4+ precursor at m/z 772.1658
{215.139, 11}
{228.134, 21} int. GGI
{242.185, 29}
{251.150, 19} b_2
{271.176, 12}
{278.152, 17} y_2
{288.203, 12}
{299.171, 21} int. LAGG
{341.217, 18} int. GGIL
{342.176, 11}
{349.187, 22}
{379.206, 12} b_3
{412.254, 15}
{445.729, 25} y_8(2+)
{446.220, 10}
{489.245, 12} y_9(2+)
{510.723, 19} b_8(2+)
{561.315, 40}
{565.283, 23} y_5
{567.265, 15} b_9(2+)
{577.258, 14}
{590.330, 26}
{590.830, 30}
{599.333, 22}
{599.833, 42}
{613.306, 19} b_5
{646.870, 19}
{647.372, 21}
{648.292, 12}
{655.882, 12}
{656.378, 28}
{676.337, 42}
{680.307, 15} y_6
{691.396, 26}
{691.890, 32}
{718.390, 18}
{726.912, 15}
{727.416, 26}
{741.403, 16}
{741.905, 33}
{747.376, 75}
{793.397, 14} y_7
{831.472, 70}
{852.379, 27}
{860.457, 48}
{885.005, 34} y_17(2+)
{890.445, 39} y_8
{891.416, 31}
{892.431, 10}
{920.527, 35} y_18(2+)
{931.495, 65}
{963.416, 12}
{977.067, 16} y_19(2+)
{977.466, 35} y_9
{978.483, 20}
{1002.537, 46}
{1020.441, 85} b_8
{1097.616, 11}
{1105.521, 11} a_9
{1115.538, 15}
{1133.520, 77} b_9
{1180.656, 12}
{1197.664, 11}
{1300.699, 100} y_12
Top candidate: IHQSFYDELLAGGILKPLISPIDGMVMK (99%)
Mods: none
Formula: C142H229N33O39S2
Theoretical neutral mass: 3084.6392 Da
Error: -1.6 ppm
Intensity explained: 39%
Bond coverage: 14 of 27
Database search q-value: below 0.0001
Taxon: Bos taurus
Neutral mass: 3084.634 Da
Stretches of unproven order: I1-H2, S4-F5, Y6-E8, G12-K16, P17-I19, G24-V26, M27-K28

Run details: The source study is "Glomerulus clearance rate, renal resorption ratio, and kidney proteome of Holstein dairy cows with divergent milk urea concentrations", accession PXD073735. This sample is of Bos taurus origin. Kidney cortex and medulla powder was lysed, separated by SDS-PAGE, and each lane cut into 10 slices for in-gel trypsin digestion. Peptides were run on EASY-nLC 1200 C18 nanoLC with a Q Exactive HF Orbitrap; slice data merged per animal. Recorded for this sample: strain: German Holstein; material: kidney cortex and medulla; medium: total mixed ration, 15% crude protein. Peptides were produced with trypsin as the protease. The mass spectrometer used for acquisition was Q Exactive HF.